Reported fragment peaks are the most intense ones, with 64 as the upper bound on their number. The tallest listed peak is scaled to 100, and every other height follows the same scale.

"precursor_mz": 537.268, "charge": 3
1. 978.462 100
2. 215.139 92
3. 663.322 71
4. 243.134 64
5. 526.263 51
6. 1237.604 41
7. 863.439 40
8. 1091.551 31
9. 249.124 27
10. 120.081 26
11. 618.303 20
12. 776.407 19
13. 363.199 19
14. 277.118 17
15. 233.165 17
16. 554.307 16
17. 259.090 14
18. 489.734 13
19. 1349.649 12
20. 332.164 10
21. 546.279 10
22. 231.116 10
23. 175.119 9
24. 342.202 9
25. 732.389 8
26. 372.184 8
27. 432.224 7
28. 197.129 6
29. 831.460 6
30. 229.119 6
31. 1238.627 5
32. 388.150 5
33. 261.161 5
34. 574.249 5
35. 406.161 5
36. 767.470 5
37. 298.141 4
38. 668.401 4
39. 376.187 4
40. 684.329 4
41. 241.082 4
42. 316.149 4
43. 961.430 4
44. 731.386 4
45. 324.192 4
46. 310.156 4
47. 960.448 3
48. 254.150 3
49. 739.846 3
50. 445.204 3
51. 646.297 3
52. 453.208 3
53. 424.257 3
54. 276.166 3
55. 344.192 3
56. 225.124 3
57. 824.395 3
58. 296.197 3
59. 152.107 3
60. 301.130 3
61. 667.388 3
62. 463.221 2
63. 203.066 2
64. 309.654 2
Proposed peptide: LEEFIDSIHYSTR
Confidence in the match: confident, 99%
Other candidates: nothing close
Molecular formula: C72H108N18O24 | Theoretical neutral mass: 1608.7784 Da | Backbone bonds with an ion: 11 of 12 | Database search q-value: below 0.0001 | Species: Sordaria macrospora | Observed mass: 1608.782 Da | Order not shown by the fragments: L1-E2
Fragment assignments:
120.081,immonium F
175.119,y1
203.066,internal-DS
215.139,a2
225.124,b2-H2O
229.119,internal-ID
233.165,internal-FI-CO
243.134,b2
249.124,internal-EF-CO
261.161,internal-FI
276.166,y2
277.118,internal-EF
298.141,internal-IDS-H2O
301.130,internal-HY
316.149,internal-IDS
332.164,y5++
363.199,y3
376.187,internal-FID
388.150,internal-EEF-H2O
406.161,internal-EEF
432.224,y7++
453.208,internal-DSIH
463.221,internal-FIDS
489.734,y8++
526.263,y4
546.279,y9++
646.297,y5-NH3
663.322,y5
684.329,y11++
739.846,y12-H2O++
776.407,y6
863.439,y7
960.448,y8-H2O
961.430,y8-NH3
978.462,y8
1091.551,y9
1238.627,y10
1349.649,y11-H2O

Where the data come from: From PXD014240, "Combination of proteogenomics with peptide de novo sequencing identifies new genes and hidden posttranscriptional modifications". This one is from Sordaria macrospora. Recorded for this sample: strain: R19027 (wild type); genotype: wild type; genome: PRJNA391581; material: mycelium; time: 7 days; medium: BMM liquid medium; method: trypsin digestion, pH 8. The digesting enzyme was trypsin.